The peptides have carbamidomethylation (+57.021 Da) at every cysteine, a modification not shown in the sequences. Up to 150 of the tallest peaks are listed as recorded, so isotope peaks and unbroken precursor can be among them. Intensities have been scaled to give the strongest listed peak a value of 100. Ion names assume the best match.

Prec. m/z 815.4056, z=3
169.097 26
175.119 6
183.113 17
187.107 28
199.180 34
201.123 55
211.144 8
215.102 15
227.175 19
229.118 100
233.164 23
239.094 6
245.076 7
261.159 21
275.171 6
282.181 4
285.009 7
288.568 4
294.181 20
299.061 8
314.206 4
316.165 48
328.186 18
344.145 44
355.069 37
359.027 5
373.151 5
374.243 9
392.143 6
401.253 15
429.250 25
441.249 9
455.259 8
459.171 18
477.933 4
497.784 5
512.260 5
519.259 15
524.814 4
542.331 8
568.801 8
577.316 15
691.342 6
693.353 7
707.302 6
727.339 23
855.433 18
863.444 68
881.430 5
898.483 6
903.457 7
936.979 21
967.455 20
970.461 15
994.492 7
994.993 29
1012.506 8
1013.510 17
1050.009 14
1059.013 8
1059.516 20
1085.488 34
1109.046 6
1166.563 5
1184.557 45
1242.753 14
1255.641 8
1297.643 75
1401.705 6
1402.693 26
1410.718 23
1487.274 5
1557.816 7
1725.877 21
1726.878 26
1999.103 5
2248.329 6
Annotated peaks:
294.18 → y2
441.25 → y3
727.34 → y6
855.43 → y7
970.46 → y8
1085.49 → y9
1184.56 → y10
1297.64 → y11
1410.72 → y12
1725.88 → y15
863.44 → y15^2+
936.98 → y16^2+
994.49 → y17^2+
1059.01 → y18^2+
229.12 → b2
328.19 → b3
1050.01 → y18-H2O^2+
201.12 → a2
169.10 → int(PA)
187.11 → int(DV-CO)
199.18 → int(IL-CO)
215.10 → int(DV)
227.18 → int(IL)
233.16 → int(FI-CO)
245.08 → int(ED)
261.16 → int(FI)
316.17 → int(FPA)
344.15 → int(DVE)
374.24 → int(FIL)
392.14 → int(EDF)
429.25 → int(PAFI)
459.17 → int(DVED)
542.33 → int(PAFIL)
1059.52 → y18^2+ iso1
1726.88 → y15 iso1
Best candidate: IDVEDFPAFILVDDKGNDFFK
ID confidence: 0.99
Other possibilities: none in contention
Elemental formula: C115H166N24O35
Explained intensity: 71%

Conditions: Enzymatic digestion was performed using trypsin. Acquisition instrument: Q Exactive HF.